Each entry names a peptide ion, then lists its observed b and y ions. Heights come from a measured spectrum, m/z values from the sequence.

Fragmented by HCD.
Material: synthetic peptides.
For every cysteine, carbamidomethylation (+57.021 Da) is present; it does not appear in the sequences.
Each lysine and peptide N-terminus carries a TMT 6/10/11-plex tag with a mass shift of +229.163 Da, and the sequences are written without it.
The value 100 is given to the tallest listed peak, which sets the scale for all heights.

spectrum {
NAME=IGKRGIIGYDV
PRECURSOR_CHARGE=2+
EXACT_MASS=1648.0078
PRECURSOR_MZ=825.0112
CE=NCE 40
│ Product m/z │ norm. int. [%] │ Annotation │
│ 233.113 │ 10 │ y2 │
│ 343.254 │ 35 │ b1 │
│ 400.276 │ 7 │ b2 │
│ 485.832 │ 16 │ b5(2+) │
│ 542.374 │ 33 │ b6(2+) │
│ 598.916 │ 21 │ b7(2+) │
│ 627.427 │ 23 │ b8(2+) │
│ 708.958 │ 16 │ b9(2+) │
│ 766.472 │ 100 │ b10(2+) │
│ 892.489 │ 5 │ y8 │
│ 1306.768 │ 11 │ y10 │
}

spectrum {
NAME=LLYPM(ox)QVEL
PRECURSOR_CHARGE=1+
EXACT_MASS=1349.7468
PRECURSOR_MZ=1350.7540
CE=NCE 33
│ Product m/z │ norm. int. [%] │ Annotation │
│ 343.254 │ 34 │ b1 │
│ 456.338 │ 73 │ b2 │
│ 488.271 │ 2 │ y4 │
│ 619.402 │ 100 │ b3 │
│ 635.307 │ 2 │ y5 │
│ 716.454 │ 3 │ b4 │
│ 732.360 │ 13 │ y6 │
│ 863.490 │ 2 │ b5 │
│ 895.423 │ 2 │ y7 │
│ 991.548 │ 5 │ b6 │
│ 1090.617 │ 3 │ b7 │
│ 1219.659 │ 2 │ b8 │
}

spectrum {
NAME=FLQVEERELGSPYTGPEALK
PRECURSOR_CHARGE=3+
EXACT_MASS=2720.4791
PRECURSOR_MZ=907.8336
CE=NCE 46
│ Product m/z │ norm. int. [%] │ Annotation │
│ 376.276 │ 87 │ y1 │
│ 377.239 │ 100 │ b1 │
│ 393.750 │ 1 │ y5(2+) │
│ 489.360 │ 36 │ y2 │
│ 490.323 │ 49 │ b2 │
│ 560.397 │ 28 │ y3 │
│ 566.322 │ 6 │ b7(2+) │
│ 618.381 │ 76 │ b3 │
│ 630.843 │ 4 │ b8(2+) │
│ 687.385 │ 3 │ b9(2+) │
│ 715.896 │ 4 │ b10(2+) │
│ 717.450 │ 27 │ b4 │
│ 759.412 │ 8 │ b11(2+) │
│ 786.492 │ 11 │ y5 │
│ 843.514 │ 13 │ y6 │
│ 846.492 │ 27 │ b5 │
│ 944.561 │ 6 │ y7 │
│ 975.535 │ 11 │ b6 │
│ 1081.552 │ 1 │ b17(2+) │
│ 1204.677 │ 3 │ y9 │
│ 1260.679 │ 2 │ b8 │
}

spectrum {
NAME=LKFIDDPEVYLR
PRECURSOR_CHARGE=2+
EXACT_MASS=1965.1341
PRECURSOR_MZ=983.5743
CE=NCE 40
│ Product m/z │ norm. int. [%] │ Annotation │
│ 175.119 │ 18 │ y1 │
│ 288.203 │ 3 │ y2 │
│ 343.254 │ 7 │ b1 │
│ 451.266 │ 2 │ y3 │
│ 550.335 │ 14 │ y4 │
│ 595.863 │ 19 │ b6(2+) │
│ 700.512 │ 10 │ b2 │
│ 708.911 │ 10 │ b8(2+) │
│ 758.445 │ 4 │ b9(2+) │
│ 776.430 │ 100 │ y6 │
│ 847.581 │ 5 │ b3 │
│ 891.457 │ 7 │ y7 │
│ 1075.692 │ 12 │ b5 │
│ 1190.719 │ 21 │ b6 │
│ 1266.636 │ 1 │ y10 │
│ 1416.814 │ 2 │ b8 │
}

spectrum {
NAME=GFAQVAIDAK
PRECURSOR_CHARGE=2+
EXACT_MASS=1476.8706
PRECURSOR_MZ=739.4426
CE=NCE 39
│ Product m/z │ norm. int. [%] │ Annotation │
│ 287.192 │ 21 │ b1 │
│ 376.276 │ 25 │ y1 │
│ 434.260 │ 29 │ b2 │
│ 447.313 │ 100 │ y2 │
│ 505.297 │ 27 │ b3 │
│ 562.340 │ 25 │ y3 │
│ 633.356 │ 57 │ b4 │
│ 675.424 │ 15 │ y4 │
│ 732.424 │ 34 │ b5 │
│ 746.461 │ 32 │ y5 │
│ 803.461 │ 30 │ b6 │
│ 845.529 │ 12 │ y6 │
│ 916.545 │ 12 │ b7 │
│ 973.588 │ 5 │ y7 │
│ 1031.572 │ 30 │ b8 │
│ 1044.625 │ 7 │ y8 │
│ 1102.609 │ 5 │ b9 │
│ 1191.693 │ 2 │ y9 │
}